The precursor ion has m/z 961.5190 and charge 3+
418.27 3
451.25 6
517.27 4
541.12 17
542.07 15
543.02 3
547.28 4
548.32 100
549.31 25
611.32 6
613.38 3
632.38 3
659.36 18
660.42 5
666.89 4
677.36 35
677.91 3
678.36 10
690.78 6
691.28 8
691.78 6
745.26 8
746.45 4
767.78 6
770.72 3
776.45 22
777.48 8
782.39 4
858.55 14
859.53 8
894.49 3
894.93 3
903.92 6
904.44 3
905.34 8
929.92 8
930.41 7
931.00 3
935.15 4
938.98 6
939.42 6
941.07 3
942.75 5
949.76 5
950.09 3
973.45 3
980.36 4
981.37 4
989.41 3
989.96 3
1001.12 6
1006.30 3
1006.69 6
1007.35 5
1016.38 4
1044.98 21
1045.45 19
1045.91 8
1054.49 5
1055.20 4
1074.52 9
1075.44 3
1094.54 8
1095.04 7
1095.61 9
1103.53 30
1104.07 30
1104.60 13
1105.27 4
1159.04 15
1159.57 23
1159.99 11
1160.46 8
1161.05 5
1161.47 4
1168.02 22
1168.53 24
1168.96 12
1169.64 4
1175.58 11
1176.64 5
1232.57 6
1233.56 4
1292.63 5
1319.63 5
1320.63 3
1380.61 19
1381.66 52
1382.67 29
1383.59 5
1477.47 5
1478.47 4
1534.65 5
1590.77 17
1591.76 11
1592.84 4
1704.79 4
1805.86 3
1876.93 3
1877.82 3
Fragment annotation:
m/z 451.25: y1 +K[TMTpro]
m/z 548.32: y2 +P
m/z 677.36: y3 +E
m/z 776.45: y4 +V
m/z 1292.63: y9
m/z 782.39: y12 2+ +GDV
m/z 418.27: b1 +[TMTpro]-I
m/z 517.27: b2 +V
m/z 632.38: b3 +D
m/z 858.55: b5 +II
m/z 973.45: b6 +D
m/z 1074.52: b7 +T
m/z 1175.58: b8 +T
m/z 1232.57: b9 +G
m/z 1319.63: b10 +S
m/z 1590.77: b13 +GDV
m/z 1704.79: b14 +N
m/z 1805.86: b15 +T
m/z 1876.93: b16 +A
m/z 938.98: b16 2+
m/z 1103.53: b19 2+ +TEV
m/z 1168.53: b20 2+ +E
m/z 659.36: y3-H2O
m/z 929.92: b16-H2O 2+
m/z 1044.98: b18-H2O 2+
m/z 1094.54: b19-H2O 2+
m/z 1159.04: b20-H2O 2+
m/z 905.34: y5 or y15 2+
m/z 549.31: y2 iso1
m/z 660.42: y3-H2O iso1
m/z 777.48: y4 iso1
m/z 859.53: b5 iso1
m/z 1075.44: b7 iso1
m/z 1176.64: b8 iso1
m/z 1233.56: b9 iso1
m/z 1320.63: b10 iso1
m/z 1591.76: b13 iso1
m/z 1877.82: b16 iso1
Possible peptides: {"[TMTpro]-IVDIIDTTGSGDVNTATEVEPK[TMTpro]": "99%"}
PTMs: a TMTpro tag on the N-terminus and a TMTpro tag on K22
Chemical formula: C112[13C]14H210N26[15N]4O45
Precursor error: -2.3 ppm
Share of listed intensity explained: 48%
Bond coverage: 17 of 21
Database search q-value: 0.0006
Observed mass: 2881.535 Da
Residues the ladder does not order: G11-V13, T17-E18

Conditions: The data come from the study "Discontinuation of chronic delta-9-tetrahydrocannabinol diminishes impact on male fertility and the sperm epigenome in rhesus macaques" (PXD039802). The origin of the sample is Macaca mulatta. Seminal fluid proteins digested on S-Trap micro with trypsin, labelled with TMTpro 18-plex in two plexes with pooled references; 2D reversed-phase fractionation (20 fractions), 140-min LC, Orbitrap Fusion SPS-MS3. Recorded for this sample: run type: fraction series; material: seminal fluid; mixed conditions: pre-THC, moderate THC, heavy THC and post-discontinuation samples plus pooled reference. Enzyme used for proteolysis: trypsin. Run on Orbitrap Fusion. Fragment tolerance: 0.5 m/z.